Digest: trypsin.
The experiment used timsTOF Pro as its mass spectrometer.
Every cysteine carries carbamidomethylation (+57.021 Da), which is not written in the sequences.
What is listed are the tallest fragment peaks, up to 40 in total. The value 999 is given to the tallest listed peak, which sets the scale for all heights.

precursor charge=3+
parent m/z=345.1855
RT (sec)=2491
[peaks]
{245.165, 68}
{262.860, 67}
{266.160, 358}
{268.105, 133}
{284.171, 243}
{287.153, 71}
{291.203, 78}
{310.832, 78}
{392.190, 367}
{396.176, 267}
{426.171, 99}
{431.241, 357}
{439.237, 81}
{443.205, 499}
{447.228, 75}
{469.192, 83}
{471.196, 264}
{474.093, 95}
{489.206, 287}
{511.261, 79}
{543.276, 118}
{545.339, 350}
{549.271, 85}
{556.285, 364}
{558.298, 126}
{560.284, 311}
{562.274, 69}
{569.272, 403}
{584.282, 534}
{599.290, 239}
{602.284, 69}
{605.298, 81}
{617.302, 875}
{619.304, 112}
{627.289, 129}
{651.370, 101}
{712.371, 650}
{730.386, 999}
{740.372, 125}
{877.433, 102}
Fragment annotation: 284.171 y2; 431.241 y3; 560.284 y4; 617.302 y5; 730.386 y6; 439.237 y7^2+; 266.160 y2-18; 599.290 y5-18; 712.371 y6-18; 471.196 int. GEFH
Proposed peptide: VGFLGEFHK, probability 0.99
PTMs: none
Formula: C50H72N12O12
Calculated mass: 1032.5393 Da
Mass error: -4.4 ppm
Matched intensity: 46%
Bond coverage: 6 of 8
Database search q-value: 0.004
Neutral mass: 1032.535 Da